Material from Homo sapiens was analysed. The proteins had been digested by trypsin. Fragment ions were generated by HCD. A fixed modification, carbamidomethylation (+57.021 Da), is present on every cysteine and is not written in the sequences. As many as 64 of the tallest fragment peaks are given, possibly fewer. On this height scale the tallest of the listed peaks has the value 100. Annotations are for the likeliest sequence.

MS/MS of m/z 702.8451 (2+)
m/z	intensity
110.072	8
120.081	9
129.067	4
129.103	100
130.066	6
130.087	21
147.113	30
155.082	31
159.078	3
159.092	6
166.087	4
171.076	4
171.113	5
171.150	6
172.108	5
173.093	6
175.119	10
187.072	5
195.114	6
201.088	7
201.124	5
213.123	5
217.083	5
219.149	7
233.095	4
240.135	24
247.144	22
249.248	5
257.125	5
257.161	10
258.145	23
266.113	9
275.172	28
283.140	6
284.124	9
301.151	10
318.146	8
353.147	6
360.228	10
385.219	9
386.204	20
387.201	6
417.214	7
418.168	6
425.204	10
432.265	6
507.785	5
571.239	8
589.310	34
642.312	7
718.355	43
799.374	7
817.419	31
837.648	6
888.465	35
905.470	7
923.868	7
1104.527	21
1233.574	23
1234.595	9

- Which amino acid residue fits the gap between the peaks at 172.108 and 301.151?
  The spacing comes out at 129.043. That corresponds to glutamate (E), residue mass 129.043.

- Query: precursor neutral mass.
  Evaluating 2 × (m/z − 1.00728) gives 1403.676 Da.

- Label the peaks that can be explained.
  m/z 147.113: y1 +K
m/z 275.172: y2 +Q
m/z 589.310: y4 +WQ
m/z 718.355: y5 +E
m/z 817.419: y6 +V
m/z 888.465: y7 +A
m/z 1104.527: y9 +SE
m/z 1233.574: y10 +E
m/z 172.108: b1 +(+43.01)-K
m/z 301.151: b2 +E
m/z 129.103: y1-H2O
m/z 130.087: y1-NH3
m/z 257.161: y2-H2O
m/z 258.145: y2-NH3
m/z 385.219: y3-H2O
m/z 386.204: y3-NH3
m/z 283.140: b2-H2O
m/z 284.124: b2-NH3
m/z 571.239: b5-NH3
m/z 171.113: internal AV
m/z 173.093: internal EA-CO
m/z 201.088: internal EA
m/z 217.083: internal ES
m/z 257.125: internal QQ
m/z 159.092: Imm-W

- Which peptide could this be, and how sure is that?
  (+43.01)-KESEAVEWQQK
Confidence: confident, 99%

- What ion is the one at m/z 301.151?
  m/z 301.151 is identified as b2, representing the first 2 residues (KE), charge 1+.

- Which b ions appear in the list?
  b1 and b2.

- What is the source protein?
  Moesin (MSN, P26038), residues 438 to 448.